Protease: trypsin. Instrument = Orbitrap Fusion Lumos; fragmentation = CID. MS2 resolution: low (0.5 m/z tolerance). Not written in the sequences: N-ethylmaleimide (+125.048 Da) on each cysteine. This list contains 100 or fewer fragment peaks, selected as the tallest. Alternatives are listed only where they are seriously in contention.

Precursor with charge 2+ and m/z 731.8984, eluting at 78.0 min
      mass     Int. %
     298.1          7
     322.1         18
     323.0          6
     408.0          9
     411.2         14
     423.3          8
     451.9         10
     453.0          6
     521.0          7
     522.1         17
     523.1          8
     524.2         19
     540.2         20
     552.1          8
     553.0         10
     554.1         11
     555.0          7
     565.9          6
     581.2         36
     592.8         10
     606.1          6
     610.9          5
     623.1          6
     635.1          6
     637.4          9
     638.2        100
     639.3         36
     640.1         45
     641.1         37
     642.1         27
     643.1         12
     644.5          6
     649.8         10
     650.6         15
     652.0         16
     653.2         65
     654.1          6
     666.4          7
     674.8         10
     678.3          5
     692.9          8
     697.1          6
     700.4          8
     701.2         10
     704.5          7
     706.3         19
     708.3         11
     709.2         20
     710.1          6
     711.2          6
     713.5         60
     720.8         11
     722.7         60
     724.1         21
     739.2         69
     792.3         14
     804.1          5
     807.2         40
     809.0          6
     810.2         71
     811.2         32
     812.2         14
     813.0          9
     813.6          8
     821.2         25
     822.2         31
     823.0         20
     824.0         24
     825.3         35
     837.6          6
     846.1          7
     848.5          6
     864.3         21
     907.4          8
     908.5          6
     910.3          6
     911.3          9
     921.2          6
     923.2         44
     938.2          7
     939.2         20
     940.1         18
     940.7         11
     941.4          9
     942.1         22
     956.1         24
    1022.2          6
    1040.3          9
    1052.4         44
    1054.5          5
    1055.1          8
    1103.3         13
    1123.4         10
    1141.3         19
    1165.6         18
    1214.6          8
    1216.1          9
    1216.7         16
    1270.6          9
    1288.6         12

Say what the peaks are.
y2 +FR (322.1), y3 +T (423.3), y4 +T (524.2), y5 +G (581.2), y6 +G (638.2), y7 +T (739.2), y8 +A (810.2), y9 +L (923.2), y10 +E (1052.4), y11 +I (1165.6), y12^2 +I (640.1), b3 +SPI (298.1), b4 +I (411.2), b5 +E (540.2), b6 +L (653.2), b7 +A (724.1), b8 +T (825.3), b10 +GG (939.2), b11 +T (1040.3), b12 +T (1141.3), b13 +F (1288.6), b5-18 (522.1), b6-18 (635.1), b7-18 (706.3), b8-18 (807.2), b9-18 (864.3), b12-18 (1123.4), b13-18 (1270.6), precursor-18^2 (722.7), b5-18 13C (523.1), y6 13C (639.3), b6 13C (654.1), y8 13C (811.2)

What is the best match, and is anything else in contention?
* SPIIELATGGTTFR, probability 99%

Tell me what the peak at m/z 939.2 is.
Peak m/z 939.2 -> b10: the first 10 residues (SPIIELATGG), charge 1+.

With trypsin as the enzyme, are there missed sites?
None present.